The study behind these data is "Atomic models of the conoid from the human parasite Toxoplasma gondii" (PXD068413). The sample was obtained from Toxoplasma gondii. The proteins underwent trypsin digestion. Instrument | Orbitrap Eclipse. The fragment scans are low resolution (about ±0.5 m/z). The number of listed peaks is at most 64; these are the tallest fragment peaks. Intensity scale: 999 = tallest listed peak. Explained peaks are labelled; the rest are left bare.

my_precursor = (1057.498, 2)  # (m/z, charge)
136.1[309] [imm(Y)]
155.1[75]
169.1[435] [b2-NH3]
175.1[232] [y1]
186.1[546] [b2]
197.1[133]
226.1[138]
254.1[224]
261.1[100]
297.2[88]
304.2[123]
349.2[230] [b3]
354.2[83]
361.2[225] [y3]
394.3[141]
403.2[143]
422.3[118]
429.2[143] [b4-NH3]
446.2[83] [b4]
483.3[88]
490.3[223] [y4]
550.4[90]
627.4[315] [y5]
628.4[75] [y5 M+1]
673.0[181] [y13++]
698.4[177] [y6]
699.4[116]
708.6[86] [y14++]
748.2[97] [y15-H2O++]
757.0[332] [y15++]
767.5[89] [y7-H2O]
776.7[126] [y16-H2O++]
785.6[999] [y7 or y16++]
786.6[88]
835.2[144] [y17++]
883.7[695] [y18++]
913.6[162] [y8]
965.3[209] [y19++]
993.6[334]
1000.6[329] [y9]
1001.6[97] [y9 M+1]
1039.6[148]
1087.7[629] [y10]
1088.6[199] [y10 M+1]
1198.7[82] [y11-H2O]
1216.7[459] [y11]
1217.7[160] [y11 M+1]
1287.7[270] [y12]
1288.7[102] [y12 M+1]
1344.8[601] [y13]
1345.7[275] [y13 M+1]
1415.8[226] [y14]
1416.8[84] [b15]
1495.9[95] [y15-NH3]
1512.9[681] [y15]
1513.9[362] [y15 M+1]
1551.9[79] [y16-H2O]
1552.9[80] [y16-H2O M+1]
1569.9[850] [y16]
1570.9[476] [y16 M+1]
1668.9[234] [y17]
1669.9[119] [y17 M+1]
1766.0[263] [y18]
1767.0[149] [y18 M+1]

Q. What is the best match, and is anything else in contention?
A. ANYPVGPAGAESSQSAHESVR, probability 0.99